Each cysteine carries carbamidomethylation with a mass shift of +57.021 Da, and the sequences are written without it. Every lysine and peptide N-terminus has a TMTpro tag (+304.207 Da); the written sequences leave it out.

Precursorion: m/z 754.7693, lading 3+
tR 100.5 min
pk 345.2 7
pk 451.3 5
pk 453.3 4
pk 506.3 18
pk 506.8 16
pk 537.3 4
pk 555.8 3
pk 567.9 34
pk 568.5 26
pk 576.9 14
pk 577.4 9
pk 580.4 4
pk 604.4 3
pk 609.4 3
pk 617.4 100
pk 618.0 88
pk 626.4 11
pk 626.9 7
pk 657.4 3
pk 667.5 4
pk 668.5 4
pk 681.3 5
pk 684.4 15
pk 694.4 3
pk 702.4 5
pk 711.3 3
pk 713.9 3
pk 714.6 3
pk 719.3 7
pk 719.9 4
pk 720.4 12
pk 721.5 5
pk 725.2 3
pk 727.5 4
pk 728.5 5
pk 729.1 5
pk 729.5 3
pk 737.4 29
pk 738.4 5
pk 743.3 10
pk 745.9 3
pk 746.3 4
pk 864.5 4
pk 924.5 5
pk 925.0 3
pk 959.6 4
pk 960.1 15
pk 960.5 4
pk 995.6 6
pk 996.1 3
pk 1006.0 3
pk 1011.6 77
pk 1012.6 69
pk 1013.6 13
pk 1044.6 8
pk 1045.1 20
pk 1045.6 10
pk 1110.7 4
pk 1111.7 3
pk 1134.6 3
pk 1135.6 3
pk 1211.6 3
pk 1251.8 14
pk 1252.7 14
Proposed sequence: VGFLTTQTVPWAQIAAVR
How sure: 0.90
Theoretical neutral mass: 2261.2857 Da
Mass error: +0.2 ppm
Bonds covered: 7 of 17
Protein: Low molecular weight protein antigen 6 PH domain-containing protein (KY5_5869c, A0A291QH93)
Protein's organism: Streptomyces formicae
Observed mass: 2261.286 Da
Residues the ladder does not order: V1-Q7, P10-W11, Q13-A15, A16-V17
Labelled peaks: 345.2 y3, 657.4 y6, 728.5 y7, 1011.6 y9, 506.3 y9 2+, 1110.7 y10, 555.8 y10 2+, 1211.6 y11, 576.9 b8 2+, 1251.8 b9, 626.4 b9 2+, 959.6 b15 2+, 1045.1 b17 2+, 1134.6 b8-H2O, 617.4 b9-H2O 2+, 580.4 a3, 1111.7 y10 isotope

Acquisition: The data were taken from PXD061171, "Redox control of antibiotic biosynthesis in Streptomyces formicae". Species of origin: Streptomyces formicae. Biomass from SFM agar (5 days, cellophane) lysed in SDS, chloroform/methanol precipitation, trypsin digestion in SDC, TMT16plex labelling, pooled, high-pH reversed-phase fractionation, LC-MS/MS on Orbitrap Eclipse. Sample conditions: material: whole-cell biomass; medium: SFM agar; time: 5 days growth. The proteins were cleaved with trypsin. Spectra were recorded on Orbitrap Eclipse using CID fragmentation. MS2 resolution: low (0.5 m/z tolerance).